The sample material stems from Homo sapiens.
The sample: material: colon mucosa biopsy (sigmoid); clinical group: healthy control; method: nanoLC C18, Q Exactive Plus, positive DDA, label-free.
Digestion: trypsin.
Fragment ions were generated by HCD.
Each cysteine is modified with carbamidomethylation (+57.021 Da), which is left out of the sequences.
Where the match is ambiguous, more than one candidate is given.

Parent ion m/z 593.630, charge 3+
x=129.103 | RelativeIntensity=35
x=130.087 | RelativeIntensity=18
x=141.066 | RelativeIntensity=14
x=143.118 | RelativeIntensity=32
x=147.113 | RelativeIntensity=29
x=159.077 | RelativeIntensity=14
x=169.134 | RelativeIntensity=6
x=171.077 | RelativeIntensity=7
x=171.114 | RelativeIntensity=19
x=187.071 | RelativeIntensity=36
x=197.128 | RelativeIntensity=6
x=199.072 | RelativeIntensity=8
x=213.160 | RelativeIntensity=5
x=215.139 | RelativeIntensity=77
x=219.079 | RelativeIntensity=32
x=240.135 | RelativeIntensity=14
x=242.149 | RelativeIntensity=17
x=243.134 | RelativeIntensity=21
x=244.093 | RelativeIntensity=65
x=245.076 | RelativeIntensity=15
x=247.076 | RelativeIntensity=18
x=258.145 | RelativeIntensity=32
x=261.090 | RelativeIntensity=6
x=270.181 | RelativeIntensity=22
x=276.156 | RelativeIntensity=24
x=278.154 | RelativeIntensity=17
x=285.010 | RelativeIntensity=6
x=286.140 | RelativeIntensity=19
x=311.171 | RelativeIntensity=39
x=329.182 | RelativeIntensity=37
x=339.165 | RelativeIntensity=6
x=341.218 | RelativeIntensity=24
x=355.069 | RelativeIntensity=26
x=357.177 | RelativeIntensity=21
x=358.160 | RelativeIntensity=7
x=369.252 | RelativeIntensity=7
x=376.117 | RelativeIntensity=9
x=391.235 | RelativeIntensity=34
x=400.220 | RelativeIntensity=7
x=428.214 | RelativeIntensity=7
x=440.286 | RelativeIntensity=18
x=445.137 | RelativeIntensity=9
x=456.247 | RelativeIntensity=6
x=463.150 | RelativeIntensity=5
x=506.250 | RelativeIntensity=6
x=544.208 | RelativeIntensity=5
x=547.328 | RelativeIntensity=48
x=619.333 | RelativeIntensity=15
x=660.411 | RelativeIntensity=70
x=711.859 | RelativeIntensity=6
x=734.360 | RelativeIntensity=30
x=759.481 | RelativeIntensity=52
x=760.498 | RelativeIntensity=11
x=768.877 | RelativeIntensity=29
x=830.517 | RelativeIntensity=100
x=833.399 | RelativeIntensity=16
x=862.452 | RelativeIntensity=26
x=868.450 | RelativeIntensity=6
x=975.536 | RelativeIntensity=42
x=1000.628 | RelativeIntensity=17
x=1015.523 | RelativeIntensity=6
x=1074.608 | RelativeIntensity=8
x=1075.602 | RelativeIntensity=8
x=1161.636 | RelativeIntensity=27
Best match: LEDMESVLKDLTEEK
Confidence: high
Theoretical neutral mass: 1777.8655 Da | Explained intensity: 33% | Bonds covered: 12 of 14
Identified fragments:
| m/z | ion |
|---|---|
| 215.139 | a2 |
| 975.536 | y8 |
| 129.103 | y1-H2O |
| 258.145 | y2-H2O |
| 734.360 | y6 |
| 147.113 | y1 |
| 768.877 | y13++ |
| 1161.636 | y10 |
| 862.452 | y7 |
| 276.156 | y2 |
| 243.134 | b2 |
| 130.087 | y1-NH3 |
| 833.399 | y14++ |
| 619.333 | y5 |
| 376.117 | internal-EDM |
| 1075.602 | y9 isotope |
| 1074.608 | y9 |
| 358.160 | b3 |
| 506.250 | y4 |
| 463.150 | internal-DMES |